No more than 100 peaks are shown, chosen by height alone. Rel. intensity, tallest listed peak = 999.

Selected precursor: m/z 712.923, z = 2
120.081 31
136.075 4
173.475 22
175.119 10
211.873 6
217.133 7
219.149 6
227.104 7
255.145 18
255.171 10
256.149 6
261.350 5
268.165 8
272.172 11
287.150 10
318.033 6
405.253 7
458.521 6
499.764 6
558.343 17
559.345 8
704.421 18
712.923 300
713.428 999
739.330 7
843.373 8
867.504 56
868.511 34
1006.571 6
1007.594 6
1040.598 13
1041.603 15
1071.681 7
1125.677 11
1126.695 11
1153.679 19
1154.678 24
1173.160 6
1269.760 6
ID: [+27.9949]-ILFRPVASQLPR - long shot, 35%; else none of these - likely, 65%
Measured neutral mass: 1423.831 Da
Peak annotations: imm F at 120.081; y1 at 175.119; y2-NH3 at 255.145; b2 at 255.171; y2-NH3 iso1 at 256.149; internal-PVA at 268.165; y2 at 272.172; b4 at 558.343; b4 iso1 at 559.345; precursor-NH3 2+ at 704.421; precursor 2+ at 712.923; y8 at 867.504; y8 iso1 at 868.511; y9-NH3 at 1006.571; b9 at 1040.598; b9 iso1 at 1041.603; a10 at 1125.677; b10 at 1153.679; b10 iso1 at 1154.678

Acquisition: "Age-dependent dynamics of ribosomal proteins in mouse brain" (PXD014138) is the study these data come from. The biological material was derived from Mus musculus. Conditions of this sample: strain: CD-1 IGS. Proteolytic enzyme: trypsin. Which instrument? Orbitrap Fusion.